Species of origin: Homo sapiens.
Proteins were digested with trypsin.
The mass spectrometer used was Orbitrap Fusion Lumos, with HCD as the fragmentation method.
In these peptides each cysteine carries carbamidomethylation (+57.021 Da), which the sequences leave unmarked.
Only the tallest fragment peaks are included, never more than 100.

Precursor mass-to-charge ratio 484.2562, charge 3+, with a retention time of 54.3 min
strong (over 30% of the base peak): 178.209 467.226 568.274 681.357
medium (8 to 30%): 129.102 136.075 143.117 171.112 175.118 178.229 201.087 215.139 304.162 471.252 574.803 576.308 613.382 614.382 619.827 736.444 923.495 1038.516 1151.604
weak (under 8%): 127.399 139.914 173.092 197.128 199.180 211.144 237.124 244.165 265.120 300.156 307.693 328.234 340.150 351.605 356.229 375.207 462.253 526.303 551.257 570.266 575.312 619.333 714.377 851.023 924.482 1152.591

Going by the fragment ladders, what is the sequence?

The precursor is at m/z 484.2562, its charge is 3+, and its neutral mass is 1449.747 Da.

The y ladder begins at 19.018 (water plus a proton) and is read from the C-terminus:
y1 175.118: +156.100 = R
y2 304.162: +129.044 = E
y3 467.226: +163.064 = Y
y4 568.274: +101.048 = T
y5 681.357: +113.083 = L/I
y? 923.495: +242.138 = perhaps E + L/I, or K + N (order unknown)
y? 1038.516: +115.021 = D
y? 1151.604: +113.088 = L/I
Gap between the last y ion and the whole peptide (MH+): 299.15 = perhaps L/I + W (order unknown)

b ions in order from the N-terminus, measured from a proton (1.007):
b2 171.112: +170.105 = perhaps A + V, or G + L/I (order unknown)
b3 300.156: +129.044 = E

These steps get as far as [170.105]ELD[242.138]LTYER, leaving the gaps open. L = Leu or Ile.

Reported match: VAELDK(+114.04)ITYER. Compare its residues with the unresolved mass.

Gap 170.105 -> VA (170.106)
Gap 242.138 -> K(+114.04) (242.138)
Peptide mass: 1449.746 Da (calculated).

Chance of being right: 99%
Ions assigned: immonium Y 136.075; a2 143.117; b2 171.112; int AE-CO 173.092; y1 175.118; int IT-H2O 197.128; int AE 201.087; int IT 215.139; int TY-CO 237.124; int TY 265.120; b3 300.156; y2 304.162; int K(+114.04)I-CO 328.234; int K(+114.04)I 356.229; y6++ 462.253; y3 467.226; y4 568.274; y8++ 576.308; y5 681.357; y6 923.495; y7 1038.516; y8 1151.604